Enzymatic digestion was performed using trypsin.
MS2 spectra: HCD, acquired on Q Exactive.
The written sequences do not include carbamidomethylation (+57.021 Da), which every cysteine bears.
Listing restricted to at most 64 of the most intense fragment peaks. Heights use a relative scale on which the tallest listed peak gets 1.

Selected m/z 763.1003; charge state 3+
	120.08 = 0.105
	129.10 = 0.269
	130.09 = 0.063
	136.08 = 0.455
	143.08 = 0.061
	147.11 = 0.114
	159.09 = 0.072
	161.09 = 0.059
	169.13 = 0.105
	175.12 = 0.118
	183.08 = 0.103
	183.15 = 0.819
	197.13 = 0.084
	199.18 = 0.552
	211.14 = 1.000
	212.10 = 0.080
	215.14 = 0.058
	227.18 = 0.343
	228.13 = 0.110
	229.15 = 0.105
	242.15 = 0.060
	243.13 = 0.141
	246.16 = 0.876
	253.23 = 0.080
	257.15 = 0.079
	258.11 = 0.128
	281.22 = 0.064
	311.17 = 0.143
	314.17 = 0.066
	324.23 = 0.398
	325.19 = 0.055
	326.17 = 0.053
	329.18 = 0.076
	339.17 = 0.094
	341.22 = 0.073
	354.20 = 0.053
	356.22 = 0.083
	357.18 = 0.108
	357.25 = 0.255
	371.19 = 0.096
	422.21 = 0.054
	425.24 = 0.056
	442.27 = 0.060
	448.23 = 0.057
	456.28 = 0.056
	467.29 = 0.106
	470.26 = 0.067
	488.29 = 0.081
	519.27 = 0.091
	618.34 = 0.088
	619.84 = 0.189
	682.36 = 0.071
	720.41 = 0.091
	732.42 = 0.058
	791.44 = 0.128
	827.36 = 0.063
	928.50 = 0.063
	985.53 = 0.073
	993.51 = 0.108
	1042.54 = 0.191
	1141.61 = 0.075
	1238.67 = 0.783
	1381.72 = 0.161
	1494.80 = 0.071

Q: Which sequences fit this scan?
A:
1. LLEAGVPIIE[Methyl]PVGGHAVFLDAR, probability 90%

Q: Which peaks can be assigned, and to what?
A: 120.08 [immonium F], 175.12 [y1], 199.18 [a2], 227.18 [b2], 228.13 [internal AGV], 246.16 [y2], 258.11 [internal EAG], 311.17 [y5 2+], 314.17 [internal LEA], 324.23 [internal PII], 325.19 [internal AGVP], 354.20 [internal IE[Methyl]P], 356.22 [b3], 357.18 [internal EAGV], 371.19 [internal LEAG], 448.23 [internal PVGGH], 467.29 [internal PIIE[Methyl]], 519.27 [internal PVGGHA], 619.84 [y12 2+], 682.36 [y13-H2O 2+], 720.41 [y6], 791.44 [y7], 928.50 [y8], 985.53 [y9], 1042.54 [y10], 1141.61 [y11], 1238.67 [y12], 1381.72 [y13], 1494.80 [y14]

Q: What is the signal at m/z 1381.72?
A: At m/z 1381.72 the ion is y13, which denotes the last 13 residues (EPVGGHAVFLDAR), charge 1+.

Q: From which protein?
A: Tyrosine phenol-lyase (tpl, Q73NN4), residues 332 to 353.

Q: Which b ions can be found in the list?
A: b2 and b3.

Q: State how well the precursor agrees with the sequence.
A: The calculated m/z comes out at 763.0985, for an error of +2.4 ppm.